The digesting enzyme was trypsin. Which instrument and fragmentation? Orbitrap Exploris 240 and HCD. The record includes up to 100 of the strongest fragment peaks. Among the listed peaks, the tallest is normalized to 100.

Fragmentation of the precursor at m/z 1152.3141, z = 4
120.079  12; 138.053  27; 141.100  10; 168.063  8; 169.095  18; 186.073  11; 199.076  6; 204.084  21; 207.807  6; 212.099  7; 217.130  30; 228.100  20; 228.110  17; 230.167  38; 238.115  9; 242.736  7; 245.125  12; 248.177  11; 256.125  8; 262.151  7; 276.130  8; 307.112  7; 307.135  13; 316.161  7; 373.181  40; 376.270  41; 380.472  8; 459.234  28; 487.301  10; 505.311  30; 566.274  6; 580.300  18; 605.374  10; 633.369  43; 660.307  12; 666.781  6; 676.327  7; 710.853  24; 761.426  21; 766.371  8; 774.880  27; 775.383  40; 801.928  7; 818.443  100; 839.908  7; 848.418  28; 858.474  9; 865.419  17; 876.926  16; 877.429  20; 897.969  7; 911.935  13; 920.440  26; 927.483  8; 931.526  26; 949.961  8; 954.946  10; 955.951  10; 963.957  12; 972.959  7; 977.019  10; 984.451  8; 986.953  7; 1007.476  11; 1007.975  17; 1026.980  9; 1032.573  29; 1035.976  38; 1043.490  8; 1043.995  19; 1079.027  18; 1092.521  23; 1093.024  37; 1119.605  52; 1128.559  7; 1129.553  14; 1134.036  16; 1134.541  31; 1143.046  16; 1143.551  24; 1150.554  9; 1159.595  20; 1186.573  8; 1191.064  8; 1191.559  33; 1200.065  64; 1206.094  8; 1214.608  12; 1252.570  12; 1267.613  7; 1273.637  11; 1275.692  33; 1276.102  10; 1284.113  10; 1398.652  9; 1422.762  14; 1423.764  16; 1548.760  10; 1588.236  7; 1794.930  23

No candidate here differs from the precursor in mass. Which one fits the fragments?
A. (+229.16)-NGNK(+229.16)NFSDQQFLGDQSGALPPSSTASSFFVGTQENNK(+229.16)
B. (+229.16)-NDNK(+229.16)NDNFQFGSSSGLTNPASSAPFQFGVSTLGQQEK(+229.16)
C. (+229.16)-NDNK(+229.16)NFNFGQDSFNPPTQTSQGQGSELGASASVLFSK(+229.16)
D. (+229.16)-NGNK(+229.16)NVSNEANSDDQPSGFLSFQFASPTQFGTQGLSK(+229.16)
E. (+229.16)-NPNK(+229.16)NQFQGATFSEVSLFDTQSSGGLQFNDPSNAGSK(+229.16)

(+229.16)-NDNK(+229.16)NDNFQFGSSSGLTNPASSAPFQFGVSTLGQQEK(+229.16), option B.

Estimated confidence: secure, 99%
Assigned peaks: {"120.079": "immonium F", "141.100": "PA-CO internal", "169.095": "PA internal", "212.099": "NP internal", "217.130": "PF-CO internal", "230.167": "tag ion", "238.115": "PAS-H2O internal", "245.125": "PF internal", "256.125": "PAS internal", "276.130": "FQ internal", "316.161": "APF internal", "373.181": "PFQ internal", "376.270": "y1+", "459.234": "b2+", "487.301": "y2-H2O+", "505.311": "y2+", "580.300": "b6++", "633.369": "y3+", "710.853": "b8++", "761.426": "y4+", "766.371": "b9-NH3++", "774.880": "b9++", "775.383": "b9++ iso1", "818.443": "y5+", "839.908": "b10-NH3++", "848.418": "b10++", "876.926": "b11++", "877.429": "b11++ iso1", "897.969": "y14++", "911.935": "b12-NH3++", "920.440": "b12++", "931.526": "y6+", "954.946": "b13-H2O++", "963.957": "b13++", "1007.476": "b14++", "1007.975": "b14++ iso1", "1026.980": "b15-H2O++", "1032.573": "y7+", "1035.976": "b15++", "1092.521": "b16++", "1093.024": "b16++ iso1", "1119.605": "y8+", "1134.036": "b17-H2O++", "1134.541": "b17-NH3++", "1143.046": "b17++", "1143.551": "b17++ iso1", "1159.595": "b6+", "1191.064": "b18-H2O++", "1191.559": "b18-NH3++", "1200.065": "b18++", "1273.637": "b7+", "1275.692": "y10+", "1284.113": "b20++", "1422.762": "y11+", "1423.764": "y11+ iso1", "1548.760": "b9+", "1794.930": "y14+"}